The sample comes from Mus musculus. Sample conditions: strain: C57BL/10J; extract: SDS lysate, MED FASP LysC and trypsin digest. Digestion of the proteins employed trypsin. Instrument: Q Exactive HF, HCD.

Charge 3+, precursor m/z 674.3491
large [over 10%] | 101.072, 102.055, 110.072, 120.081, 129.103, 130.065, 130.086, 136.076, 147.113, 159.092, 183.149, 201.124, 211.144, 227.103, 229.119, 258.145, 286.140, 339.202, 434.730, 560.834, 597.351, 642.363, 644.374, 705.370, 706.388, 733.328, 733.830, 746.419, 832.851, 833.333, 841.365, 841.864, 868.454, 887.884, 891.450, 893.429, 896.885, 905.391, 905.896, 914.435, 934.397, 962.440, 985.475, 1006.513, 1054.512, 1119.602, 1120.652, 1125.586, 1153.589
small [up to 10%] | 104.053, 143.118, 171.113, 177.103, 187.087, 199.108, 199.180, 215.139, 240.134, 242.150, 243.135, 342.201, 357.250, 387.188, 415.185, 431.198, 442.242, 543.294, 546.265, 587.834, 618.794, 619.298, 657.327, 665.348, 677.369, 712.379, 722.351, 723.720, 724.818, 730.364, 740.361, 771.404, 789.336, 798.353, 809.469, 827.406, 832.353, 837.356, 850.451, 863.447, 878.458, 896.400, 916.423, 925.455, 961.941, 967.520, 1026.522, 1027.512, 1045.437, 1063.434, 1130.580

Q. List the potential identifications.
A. NRTFSVWYVPEVTGTHK, near certain, 99%

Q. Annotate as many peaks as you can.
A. 868.454 [y_8]; 136.076 [imm. Y]; 891.450 [b_7]; 129.103 [y_1-H2O]; 1054.512 [b_8]; 434.730 [y_8++]; 159.092 [imm. W]; 110.072 [imm. H]; 705.370 [b_6]; 120.081 [imm. F]; 147.113 [y_1]; 642.363 [y_6]; 1125.586 [a_9]; 1153.589 [b_9]; 130.086 [y_1-NH3]; 102.055 [imm. E]; 258.145 [internal VTG]; 543.294 [y_5]; 850.451 [y_8-H2O]; 967.520 [y_9]; 1026.522 [a_8]; 771.404 [y_7]; 442.242 [y_4]; 1130.580 [y_10]; 240.134 [internal VTG-H2O]; 387.188 [internal EVTG]

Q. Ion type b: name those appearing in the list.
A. b6, b7, b8 and b9.